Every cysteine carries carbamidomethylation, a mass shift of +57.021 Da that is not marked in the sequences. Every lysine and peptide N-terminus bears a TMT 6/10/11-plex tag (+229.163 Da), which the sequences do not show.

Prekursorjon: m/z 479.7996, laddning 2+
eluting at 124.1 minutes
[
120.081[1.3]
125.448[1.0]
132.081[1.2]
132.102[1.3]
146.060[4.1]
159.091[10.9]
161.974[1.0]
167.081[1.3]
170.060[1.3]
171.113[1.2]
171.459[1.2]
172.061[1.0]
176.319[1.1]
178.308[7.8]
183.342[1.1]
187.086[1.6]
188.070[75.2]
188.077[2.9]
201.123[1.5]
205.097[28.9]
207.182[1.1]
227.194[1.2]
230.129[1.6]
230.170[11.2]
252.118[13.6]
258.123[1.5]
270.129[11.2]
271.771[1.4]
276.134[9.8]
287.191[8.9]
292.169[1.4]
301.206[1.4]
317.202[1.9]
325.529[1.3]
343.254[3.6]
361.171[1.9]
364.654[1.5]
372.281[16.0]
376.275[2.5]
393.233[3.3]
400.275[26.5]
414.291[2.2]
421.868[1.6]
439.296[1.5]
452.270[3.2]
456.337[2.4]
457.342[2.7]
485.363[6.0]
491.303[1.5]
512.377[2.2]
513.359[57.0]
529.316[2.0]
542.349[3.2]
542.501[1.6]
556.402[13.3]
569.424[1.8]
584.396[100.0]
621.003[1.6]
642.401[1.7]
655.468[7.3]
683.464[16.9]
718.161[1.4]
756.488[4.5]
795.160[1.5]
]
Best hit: GILAVAW (confidence 99%)
PTMs: only the fixed ones; Elemental formula: C44[13C]4H76N9[15N]O10; Monoisotopic mass: 957.5850 Da; Mass error: -0.4 ppm; Share of listed intensity explained: 63%; Cleavages seen: 6 of 6; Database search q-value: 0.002; From protein: Protein transport protein Sec31A (Sec31a, Q3UPL0); Location: 262-268; Taxon: Mus musculus; Measured neutral mass: 957.585 Da; Cleavage: one end was not made by the enzyme; Residues whose order the peaks leave open: none
Identified fragments:
584.396	b4
513.359	b3
205.097	y1
400.275	b2
683.464	b5
372.281	a2
556.402	a4
230.170	tag ion
159.091	imm(W)
276.134	y2
287.191	b1
655.468	a5
485.363	a3
187.086	y1-H2O
258.123	y2-H2O
171.113	int(AV)

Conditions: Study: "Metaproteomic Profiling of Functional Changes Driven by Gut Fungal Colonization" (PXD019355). The sample was taken from Mus musculus. Sample conditions: material: jejunal tissue. Peptides were generated by digestion with trypsin. The mass spectrometer used was Orbitrap Fusion Lumos, with HCD as the fragmentation method.